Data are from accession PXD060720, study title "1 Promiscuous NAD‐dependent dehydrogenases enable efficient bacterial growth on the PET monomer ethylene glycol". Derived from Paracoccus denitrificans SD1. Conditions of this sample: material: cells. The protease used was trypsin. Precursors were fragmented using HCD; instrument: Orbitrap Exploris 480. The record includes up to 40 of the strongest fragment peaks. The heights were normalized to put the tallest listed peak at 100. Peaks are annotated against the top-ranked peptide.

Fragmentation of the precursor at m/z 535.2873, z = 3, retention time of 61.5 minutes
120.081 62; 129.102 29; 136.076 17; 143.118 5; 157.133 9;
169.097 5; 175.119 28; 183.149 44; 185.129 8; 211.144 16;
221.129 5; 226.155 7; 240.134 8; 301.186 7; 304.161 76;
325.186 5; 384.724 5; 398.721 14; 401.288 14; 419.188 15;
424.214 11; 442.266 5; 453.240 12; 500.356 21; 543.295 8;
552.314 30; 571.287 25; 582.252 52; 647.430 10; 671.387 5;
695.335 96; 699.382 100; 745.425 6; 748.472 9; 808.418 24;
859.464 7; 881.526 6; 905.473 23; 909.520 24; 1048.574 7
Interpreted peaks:
ion	m/z
y(1)+	175.119
y(2)+	304.161
y(3)+	419.188
y(4)+	582.252
y(5)+	695.335
y(6)+	808.418
y(7)+	905.473
y(7)++	453.240
b(2)+	226.155
b(6)+	552.314
b(7)+	699.382
b(8)++	398.721
b(9)+	909.520
a(7)+	671.387
a(9)+	881.526
int. PI-CO	183.149
int. PI	211.144
int. PPTGAF	571.287
imm. F	120.081
imm. Y	136.076
Call: KPPTGAFPILYDER (0.99)
Modifications: none | Molecular formula: C75H114N18O21 | Mass error: -0.3 ppm | Intensity explained: 79% | Protein match: Peptidase U62, modulator of DNA gyrase (Pden_2687, A1B5I0) | Position in protein: 230-243
Probable second peptide in the scan: IAEKLDGQTFVIIR, charge 3, m/z 534.98; its peaks: b(2)+ 185.129, y(3)+ 401.288, b(4)+ 442.266, y(4)+ 500.356, y(6)+ 748.472, y(9)+ 1048.574